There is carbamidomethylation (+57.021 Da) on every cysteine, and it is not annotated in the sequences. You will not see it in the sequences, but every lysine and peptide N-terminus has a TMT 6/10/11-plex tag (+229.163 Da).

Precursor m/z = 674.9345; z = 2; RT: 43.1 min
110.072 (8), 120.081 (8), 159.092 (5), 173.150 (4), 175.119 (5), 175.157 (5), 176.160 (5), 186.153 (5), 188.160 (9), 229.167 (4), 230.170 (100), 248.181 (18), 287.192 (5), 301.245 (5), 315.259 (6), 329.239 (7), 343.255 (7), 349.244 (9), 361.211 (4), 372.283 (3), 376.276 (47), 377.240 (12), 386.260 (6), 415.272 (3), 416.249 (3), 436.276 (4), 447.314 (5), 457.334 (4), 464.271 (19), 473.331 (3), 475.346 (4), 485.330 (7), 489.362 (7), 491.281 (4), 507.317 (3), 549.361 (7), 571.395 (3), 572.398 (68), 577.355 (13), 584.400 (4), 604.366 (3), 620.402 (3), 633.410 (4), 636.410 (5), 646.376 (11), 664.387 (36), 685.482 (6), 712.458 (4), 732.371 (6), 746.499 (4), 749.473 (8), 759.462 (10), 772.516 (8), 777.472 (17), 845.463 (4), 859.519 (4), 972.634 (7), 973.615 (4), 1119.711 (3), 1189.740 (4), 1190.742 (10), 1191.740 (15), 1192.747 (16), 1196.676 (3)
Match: FSISIPVK
P(correct): 0.99
Mods: only the fixed ones
Molecular formula: C59[13C]8H111N11[15N]2O15
Calculated mass: 1347.8532 Da
Share of listed intensity explained: 61%
Bond coverage: 7 of 7
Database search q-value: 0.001
From protein: Alpha-2-macroglobulin (A2M, P01023)
Observed mass: 1347.854 Da
Specificity: one end was not made by the enzyme
Matched peaks:
immonium F 120.081
whole tag 230.170
a1 349.244
y1 376.276
b1 377.240
a2 436.276
y2-H2O 457.334
b2 464.271
y2 475.346
a3 549.361
y3 572.398
b3 577.355
b4-H2O 646.376
b4 664.387
y4 685.482
a5 749.473
b5-H2O 759.462
y5 772.516
b5 777.472
y7 972.634

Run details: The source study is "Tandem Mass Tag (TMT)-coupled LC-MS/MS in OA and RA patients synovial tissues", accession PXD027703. Taxon: Homo sapiens. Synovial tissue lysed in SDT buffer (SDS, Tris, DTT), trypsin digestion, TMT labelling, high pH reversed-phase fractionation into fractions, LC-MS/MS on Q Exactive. Sample details: run type: fraction series; material: synovial tissue; mixed groups: rheumatoid arthritis pools and osteoarthritis pools; extract: high pH reversed-phase peptide fraction. The peptides result from digestion with trypsin. Run on Q Exactive, fragmented with HCD.